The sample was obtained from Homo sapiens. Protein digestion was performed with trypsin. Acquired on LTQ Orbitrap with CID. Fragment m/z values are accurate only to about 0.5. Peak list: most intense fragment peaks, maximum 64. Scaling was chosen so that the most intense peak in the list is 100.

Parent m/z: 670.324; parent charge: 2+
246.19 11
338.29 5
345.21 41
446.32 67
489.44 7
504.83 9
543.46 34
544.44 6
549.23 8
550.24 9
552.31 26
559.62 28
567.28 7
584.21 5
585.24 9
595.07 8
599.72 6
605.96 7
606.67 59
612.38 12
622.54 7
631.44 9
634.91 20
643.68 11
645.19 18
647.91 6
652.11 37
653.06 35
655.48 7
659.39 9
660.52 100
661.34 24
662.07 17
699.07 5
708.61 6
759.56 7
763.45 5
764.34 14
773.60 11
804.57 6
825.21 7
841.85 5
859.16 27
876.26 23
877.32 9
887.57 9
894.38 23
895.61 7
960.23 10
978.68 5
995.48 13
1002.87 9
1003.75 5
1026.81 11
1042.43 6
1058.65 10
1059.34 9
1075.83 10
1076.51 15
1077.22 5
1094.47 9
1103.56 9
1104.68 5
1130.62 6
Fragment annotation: none
Ranking: no peptide assigned